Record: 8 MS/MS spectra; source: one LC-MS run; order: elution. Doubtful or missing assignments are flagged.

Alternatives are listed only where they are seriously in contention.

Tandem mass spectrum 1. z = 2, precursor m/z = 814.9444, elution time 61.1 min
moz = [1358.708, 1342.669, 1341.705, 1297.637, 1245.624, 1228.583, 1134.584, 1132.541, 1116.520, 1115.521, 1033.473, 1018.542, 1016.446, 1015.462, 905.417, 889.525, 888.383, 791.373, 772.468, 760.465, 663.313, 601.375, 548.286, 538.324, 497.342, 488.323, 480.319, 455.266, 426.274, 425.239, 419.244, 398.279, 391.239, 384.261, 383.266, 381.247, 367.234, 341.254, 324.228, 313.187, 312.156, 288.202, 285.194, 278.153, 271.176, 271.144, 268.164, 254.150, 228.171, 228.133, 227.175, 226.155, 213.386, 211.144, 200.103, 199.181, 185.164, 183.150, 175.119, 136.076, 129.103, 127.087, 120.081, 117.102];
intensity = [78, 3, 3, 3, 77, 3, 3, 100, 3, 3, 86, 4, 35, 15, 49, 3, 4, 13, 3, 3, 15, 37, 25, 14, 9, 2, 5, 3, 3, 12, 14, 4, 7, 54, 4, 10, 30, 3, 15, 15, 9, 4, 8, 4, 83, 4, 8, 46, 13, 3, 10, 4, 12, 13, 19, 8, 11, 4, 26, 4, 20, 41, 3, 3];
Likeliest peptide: VK[Carbamyl]LLVQNQDEMIR
Estimated confidence: fairly high, 90%
Runners-up: none found
PTMs: carbamylation on K2
Formula: C69H121N21O22S
Calculated monoisotopic mass: 1627.8716 Da
Taxon: Dreissena polymorpha
Peak annotations: 175.119 (y1) | 288.202 (y2) | 419.244 (y3) | 548.286 (y4) | 663.313 (y5) | 791.373 (y6) | 905.417 (y7) | 1033.473 (y8) | 1132.541 (y9) | 1245.624 (y10) | 1358.708 (y11) | 271.176 (b2) | 384.261 (b3) | 497.342 (b4) | 888.383 (y7-17) | 1015.462 (y8-18) | 1016.446 (y8-17) | 1115.521 (y9-17) | 254.150 (b2-17) | 367.234 (b3-17) | 480.319 (b4-17) | 199.181 (internal-LL-28) | 227.175 (internal-LL) | 228.133 (internal-VQ) | 285.194 (internal-K[Carbamyl]L) | 398.279 (internal-K[Carbamyl]LL) | 1116.520 (y9-17 isotope)

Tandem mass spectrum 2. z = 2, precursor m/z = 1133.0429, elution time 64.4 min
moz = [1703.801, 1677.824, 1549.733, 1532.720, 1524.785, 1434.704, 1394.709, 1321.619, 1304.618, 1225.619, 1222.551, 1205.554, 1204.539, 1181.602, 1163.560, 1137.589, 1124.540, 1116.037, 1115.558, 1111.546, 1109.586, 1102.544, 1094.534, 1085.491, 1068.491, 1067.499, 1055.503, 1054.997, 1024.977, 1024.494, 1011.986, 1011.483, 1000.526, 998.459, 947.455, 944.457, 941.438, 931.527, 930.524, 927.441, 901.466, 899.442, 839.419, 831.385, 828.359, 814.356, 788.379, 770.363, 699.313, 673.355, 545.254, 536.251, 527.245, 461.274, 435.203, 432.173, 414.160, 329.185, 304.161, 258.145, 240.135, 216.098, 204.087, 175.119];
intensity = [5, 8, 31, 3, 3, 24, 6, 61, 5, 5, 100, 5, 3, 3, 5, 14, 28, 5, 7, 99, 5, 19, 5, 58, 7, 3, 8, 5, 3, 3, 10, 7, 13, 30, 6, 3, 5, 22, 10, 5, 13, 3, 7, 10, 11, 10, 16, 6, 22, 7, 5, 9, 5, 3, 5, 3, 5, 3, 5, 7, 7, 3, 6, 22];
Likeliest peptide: no confident match

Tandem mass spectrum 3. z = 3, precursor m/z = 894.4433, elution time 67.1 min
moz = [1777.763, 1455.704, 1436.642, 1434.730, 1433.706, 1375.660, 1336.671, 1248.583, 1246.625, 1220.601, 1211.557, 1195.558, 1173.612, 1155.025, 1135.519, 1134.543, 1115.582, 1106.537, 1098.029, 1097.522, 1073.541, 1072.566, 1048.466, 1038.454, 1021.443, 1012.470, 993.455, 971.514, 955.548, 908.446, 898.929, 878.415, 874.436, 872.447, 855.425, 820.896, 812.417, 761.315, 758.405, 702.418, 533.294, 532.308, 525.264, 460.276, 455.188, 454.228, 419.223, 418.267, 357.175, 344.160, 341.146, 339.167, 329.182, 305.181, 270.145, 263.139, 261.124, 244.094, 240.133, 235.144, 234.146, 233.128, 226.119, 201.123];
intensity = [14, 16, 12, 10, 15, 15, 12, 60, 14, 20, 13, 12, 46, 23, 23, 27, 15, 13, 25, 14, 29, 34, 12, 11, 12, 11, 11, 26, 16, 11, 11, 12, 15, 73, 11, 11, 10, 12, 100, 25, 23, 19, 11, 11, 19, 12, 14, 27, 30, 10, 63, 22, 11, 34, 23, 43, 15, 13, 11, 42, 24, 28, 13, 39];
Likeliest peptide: LSSSIGINNPENPYTTVNPQDIASK, carrying a sodium ion in place of a proton (+21.982 Da) at an undetermined site
Estimated confidence: fairly high, 90%
Runners-up: none found
Taxon: Dreissena polymorpha
Peak annotations: 234.146 (y2) | 305.181 (y3) | 418.267 (y4) | 533.294 (y5) | 758.405 (y7) | 872.447 (y8) | 971.514 (y9) | 1072.566 (y10) | 1173.612 (y11) | 1336.671 (y12) | 1012.470 (y18^2) | 1097.522 (y20^2) | 201.123 (b2) | 1134.543 (b11) | 1248.583 (b12) | 855.425 (y8-17) | 270.145 (b3-18) | 357.175 (b4-18) | 226.119 (internal-PQ) | 233.128 (internal-PY-28) | 244.094 (internal-QD) | 261.124 (internal-PY) | 341.146 (internal-PQD) | 454.228 (internal-PQDI) | 455.188 (internal-NPQD) | 525.264 (internal-PQDIA) | 1098.029 (y20^2 isotope)

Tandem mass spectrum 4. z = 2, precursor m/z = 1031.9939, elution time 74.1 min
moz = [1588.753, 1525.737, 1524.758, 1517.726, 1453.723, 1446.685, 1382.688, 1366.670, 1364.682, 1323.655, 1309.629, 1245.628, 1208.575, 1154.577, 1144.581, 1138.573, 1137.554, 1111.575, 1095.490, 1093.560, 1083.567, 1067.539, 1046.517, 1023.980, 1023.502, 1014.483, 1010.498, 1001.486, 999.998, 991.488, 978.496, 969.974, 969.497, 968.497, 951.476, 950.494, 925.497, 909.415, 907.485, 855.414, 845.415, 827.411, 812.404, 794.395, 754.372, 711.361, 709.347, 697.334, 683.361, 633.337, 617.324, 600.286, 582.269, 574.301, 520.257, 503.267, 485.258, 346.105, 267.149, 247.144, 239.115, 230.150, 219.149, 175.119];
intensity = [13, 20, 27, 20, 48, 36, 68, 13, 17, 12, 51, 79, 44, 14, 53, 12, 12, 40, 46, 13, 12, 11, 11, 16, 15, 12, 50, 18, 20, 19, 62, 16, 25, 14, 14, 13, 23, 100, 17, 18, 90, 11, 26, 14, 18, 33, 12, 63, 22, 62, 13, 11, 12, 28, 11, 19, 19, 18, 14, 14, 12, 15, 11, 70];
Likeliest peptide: MATK[Carbamyl]AAHTLWPDLFM[Oxidation]DR
Estimated confidence: medium, 75%
Runners-up: other [very low, 25%]
Peak annotations: 175.119 (y1) | 697.334 (y5) | 909.415 (y7) | 1095.490 (y8) | 1208.575 (y9) | 1309.629 (y10) | 1446.685 (y11) | 1517.726 (y12) | 1588.753 (y13) | 754.372 (b7) | 855.414 (b8) | 968.497 (b9) | 1154.577 (b10) | 1366.670 (b12) | 633.337 (y5-64) | 845.415 (y7-64) | 1144.581 (y9-64) | 1245.628 (y10-64) | 1382.688 (y11-64) | 1453.723 (y12-64) | 1524.758 (y13-64) | 600.286 (b6-17) | 950.494 (b9-18) | 951.476 (b9-17) | 1137.554 (b10-17) | 999.998 (precursor-64^2)

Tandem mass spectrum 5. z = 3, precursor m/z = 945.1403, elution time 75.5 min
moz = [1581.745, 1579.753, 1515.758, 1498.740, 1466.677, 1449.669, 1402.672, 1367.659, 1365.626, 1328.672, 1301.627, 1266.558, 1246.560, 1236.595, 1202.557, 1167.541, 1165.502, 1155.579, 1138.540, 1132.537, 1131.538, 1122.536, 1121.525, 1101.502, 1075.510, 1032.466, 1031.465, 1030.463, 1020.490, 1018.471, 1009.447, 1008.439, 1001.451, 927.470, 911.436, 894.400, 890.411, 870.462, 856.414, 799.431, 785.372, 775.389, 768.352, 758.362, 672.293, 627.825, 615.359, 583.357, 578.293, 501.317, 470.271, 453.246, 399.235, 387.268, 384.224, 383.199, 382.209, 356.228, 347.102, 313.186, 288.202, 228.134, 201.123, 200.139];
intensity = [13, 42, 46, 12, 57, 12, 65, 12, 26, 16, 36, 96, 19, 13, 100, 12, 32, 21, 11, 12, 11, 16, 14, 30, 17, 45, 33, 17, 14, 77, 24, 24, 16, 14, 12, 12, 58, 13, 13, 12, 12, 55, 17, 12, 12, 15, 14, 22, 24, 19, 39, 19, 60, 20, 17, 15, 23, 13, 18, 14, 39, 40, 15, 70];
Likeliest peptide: NIK[Carbamyl]ALTDAGNNVLTVTM[Oxidation]QDC[Carbamidomethyl]NNVIR
Estimated confidence: fairly high, 90%
Runners-up: none found
PTMs: carbamylation on K3, oxidation on M17 and carbamidomethylation on C20
Formula: C115H197N37O42S2
Calculated monoisotopic mass: 2832.3858 Da
Taxon: Dreissena polymorpha
Peak annotations: 288.202 (y2) | 387.268 (y3) | 501.317 (y4) | 615.359 (y5) | 775.389 (y6) | 890.411 (y7) | 1018.471 (y8) | 1165.502 (y9) | 1266.558 (y10) | 1365.626 (y11) | 1466.677 (y12) | 1579.753 (y13) | 1075.510 (y19^2) | 228.134 (b2) | 399.235 (b3) | 470.271 (b4) | 583.357 (b5) | 799.431 (b7) | 870.462 (b8) | 1155.579 (b11) | 578.293 (b11^2) | 627.825 (b12^2) | 758.362 (y6-17) | 1001.451 (y8-17) | 1202.557 (y10-64) | 1301.627 (y11-64) | 1402.672 (y12-64) | 1449.669 (y12-17) | 1515.758 (y13-64) | 382.209 (b3-17) | 453.246 (b4-17) | 1138.540 (b11-17) | 1101.502 (b20-17^2) | 200.139 (a2) | 201.123 (internal-TV) | 356.228 (internal-IK[Carbamyl]A)

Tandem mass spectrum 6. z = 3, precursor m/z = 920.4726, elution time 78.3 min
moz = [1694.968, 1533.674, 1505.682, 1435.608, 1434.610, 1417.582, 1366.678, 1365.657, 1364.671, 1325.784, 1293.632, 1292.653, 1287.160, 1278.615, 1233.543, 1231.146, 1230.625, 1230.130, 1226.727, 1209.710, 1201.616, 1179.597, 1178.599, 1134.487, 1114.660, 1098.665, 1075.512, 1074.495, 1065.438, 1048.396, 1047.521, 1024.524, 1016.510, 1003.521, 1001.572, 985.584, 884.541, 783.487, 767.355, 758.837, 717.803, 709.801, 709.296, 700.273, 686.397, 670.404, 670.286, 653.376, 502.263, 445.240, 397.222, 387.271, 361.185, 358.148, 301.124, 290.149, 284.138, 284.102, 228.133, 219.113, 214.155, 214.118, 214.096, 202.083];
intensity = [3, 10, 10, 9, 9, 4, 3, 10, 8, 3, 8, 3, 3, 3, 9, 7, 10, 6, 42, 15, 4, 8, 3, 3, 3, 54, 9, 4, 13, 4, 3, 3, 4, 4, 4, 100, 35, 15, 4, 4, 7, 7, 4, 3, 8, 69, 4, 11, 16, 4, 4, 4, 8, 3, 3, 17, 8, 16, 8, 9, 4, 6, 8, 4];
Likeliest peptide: WNGYC[Carbamidomethyl]VRD[Methyl]PASNVQITTIPWIVR
Estimated confidence: low, 60%
Runners-up: WNGYC[Carbamidomethyl]VR[Methyl]DPASNVQITTIPWIVR [very low, 30%]
Taxon: Dreissena polymorpha
Peak annotations, assuming the first: 387.271 (y3) | 670.404 (y5) | 783.487 (y6) | 884.541 (y7) | 985.584 (y8) | 1098.665 (y9) | 1226.727 (y10) | 1325.784 (y11) | 1694.968 (y15) | 1201.616 (y20^2) | 1230.130 (y21^2) | 1287.160 (y22^2) | 301.124 (b2) | 358.148 (b3) | 1065.438 (b8) | 1233.543 (b10) | 1434.610 (b12) | 717.803 (b12^2) | 1533.674 (b13) | 767.355 (b13^2) | 653.376 (y5-17) | 1209.710 (y10-17) | 284.102 (b2-17) | 1417.582 (b12-17) | 709.296 (b12-17^2) | 758.837 (b13-17^2) | 1505.682 (a13) | 202.083 (internal-SN) | 214.118 (internal-NV) | 228.133 (internal-VQ) | 284.138 (internal-PW) | 397.222 (internal-IPW) | 1230.625 (y21^2 isotope) | 1435.608 (b12 isotope)

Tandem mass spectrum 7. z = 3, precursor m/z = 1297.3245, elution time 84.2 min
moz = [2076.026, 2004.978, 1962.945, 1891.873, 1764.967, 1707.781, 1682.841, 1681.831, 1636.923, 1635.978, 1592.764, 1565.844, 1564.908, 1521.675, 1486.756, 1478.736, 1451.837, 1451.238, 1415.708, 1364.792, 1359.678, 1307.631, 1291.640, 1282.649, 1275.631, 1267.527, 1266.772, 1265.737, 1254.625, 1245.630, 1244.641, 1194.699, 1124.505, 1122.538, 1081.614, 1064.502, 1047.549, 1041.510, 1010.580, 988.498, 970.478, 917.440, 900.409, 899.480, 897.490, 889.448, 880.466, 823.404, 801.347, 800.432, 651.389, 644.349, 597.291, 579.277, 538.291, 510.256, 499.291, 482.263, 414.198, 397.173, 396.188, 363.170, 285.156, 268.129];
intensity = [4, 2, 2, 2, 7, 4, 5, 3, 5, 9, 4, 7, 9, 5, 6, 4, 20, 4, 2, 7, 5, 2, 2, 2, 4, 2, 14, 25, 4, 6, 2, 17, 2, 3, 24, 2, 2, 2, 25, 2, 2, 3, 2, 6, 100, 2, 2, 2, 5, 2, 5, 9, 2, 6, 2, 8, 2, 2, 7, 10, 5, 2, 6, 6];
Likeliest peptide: QGVELSM[Oxidation]GVAAINDAVDADDHEALSVALALPGVGAQNVR with an M+1 precursor
Estimated confidence: high, 99%
Runners-up: none found
PTMs: oxidation on M7
Formula: C164H270N48O59S
Calculated monoisotopic mass: 3887.9323 Da
Taxon: Dreissena polymorpha
Peak annotations: 644.349 (y6) | 800.432 (y8) | 897.490 (y9) | 1010.580 (y10) | 1081.614 (y11) | 1194.699 (y12) | 1265.737 (y13) | 1364.792 (y14) | 1451.837 (y15) | 1564.908 (y16) | 1635.978 (y17) | 1764.967 (y18) | 1244.641 (y25^2) | 1415.708 (y28^2) | 1451.238 (y29^2) | 1486.756 (y30^2) | 1681.831 (y34^2) | 285.156 (b3) | 414.198 (b4) | 917.440 (b9) | 880.466 (y9-17) | 268.129 (b3-17) | 396.188 (b4-18) | 397.173 (b4-17) | 510.256 (b5-17) | 597.291 (b6-17) | 801.347 (b8-17) | 900.409 (b9-17) | 970.478 (b10-18) | 1041.510 (b11-18) | 889.448 (a9)

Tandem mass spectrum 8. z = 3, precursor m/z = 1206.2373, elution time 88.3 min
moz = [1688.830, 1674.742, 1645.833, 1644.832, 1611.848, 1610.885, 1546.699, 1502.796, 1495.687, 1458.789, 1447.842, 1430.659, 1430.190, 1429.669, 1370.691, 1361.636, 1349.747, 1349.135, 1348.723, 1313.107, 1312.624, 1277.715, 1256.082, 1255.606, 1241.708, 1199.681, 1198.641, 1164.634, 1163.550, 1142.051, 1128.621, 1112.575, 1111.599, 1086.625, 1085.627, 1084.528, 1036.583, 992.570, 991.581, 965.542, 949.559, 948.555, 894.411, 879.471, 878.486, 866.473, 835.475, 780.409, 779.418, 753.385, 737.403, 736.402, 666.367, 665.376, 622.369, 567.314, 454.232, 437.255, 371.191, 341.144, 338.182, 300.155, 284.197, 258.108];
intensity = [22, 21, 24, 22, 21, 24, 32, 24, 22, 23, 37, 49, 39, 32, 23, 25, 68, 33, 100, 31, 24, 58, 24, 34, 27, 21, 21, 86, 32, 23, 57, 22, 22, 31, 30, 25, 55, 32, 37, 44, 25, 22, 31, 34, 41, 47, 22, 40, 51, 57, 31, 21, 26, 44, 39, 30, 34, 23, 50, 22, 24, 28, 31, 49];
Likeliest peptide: none found

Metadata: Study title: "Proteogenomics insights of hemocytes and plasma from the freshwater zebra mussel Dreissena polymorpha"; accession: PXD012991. Sampled organism(s): Dreissena polymorpha. The proteins underwent trypsin digestion. The spectra were recorded on Q Exactive.